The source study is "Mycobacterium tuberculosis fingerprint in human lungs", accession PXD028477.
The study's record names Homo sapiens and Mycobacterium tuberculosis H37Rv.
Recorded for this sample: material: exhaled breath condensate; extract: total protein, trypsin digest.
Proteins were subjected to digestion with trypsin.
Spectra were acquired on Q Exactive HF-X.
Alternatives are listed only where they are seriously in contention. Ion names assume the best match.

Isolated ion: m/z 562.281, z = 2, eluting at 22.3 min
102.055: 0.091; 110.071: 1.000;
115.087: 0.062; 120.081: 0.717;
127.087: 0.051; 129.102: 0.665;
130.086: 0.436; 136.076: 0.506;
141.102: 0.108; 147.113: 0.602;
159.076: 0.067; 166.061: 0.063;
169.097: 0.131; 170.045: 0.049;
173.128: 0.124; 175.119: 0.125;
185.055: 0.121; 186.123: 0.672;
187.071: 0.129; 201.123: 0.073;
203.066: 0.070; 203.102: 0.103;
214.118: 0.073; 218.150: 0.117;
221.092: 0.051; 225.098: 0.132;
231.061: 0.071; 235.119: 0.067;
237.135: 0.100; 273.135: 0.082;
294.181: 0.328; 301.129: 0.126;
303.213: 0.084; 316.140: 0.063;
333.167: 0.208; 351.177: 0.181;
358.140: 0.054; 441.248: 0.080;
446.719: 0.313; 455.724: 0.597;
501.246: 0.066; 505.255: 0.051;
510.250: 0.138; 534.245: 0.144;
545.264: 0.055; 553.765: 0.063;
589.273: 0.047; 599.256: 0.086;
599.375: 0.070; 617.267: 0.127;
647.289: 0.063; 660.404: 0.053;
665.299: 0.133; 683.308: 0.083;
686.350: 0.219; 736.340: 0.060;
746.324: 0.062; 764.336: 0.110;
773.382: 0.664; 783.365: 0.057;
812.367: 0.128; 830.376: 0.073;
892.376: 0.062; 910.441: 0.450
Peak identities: H immonium at 110.071; F immonium at 120.081; y1-H2O at 129.102; y1-NH3 at 130.086; y1 at 147.113; a2 at 186.123; b2 at 214.118; internal-HS at 225.098; internal-VH at 237.135; y2 at 294.181; b3-H2O at 333.167; b3 at 351.177; y3 at 441.248; y8-H2O^2 at 446.719; y8^2 at 455.724; y9^2 at 505.255; precursor-NH3^2 at 553.765; b7-H2O at 665.299; b7 at 683.308; y6 at 686.350; y7 at 773.382; b8-H2O at 812.367; b8 at 830.376; y8 at 910.441
Peptide call: NVHSGSTFFK
Match probability: 99%
Mods: none
Molecular formula: C51H74N14O15
Bonds covered: 7 of 9
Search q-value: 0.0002
From protein: Inter-alpha-trypsin inhibitor heavy chain H4 (ITIH4, Q14624)
Protein positions: 617-626
Observed mass: 1122.547 Da
Residues the ladder does not order: G5-T7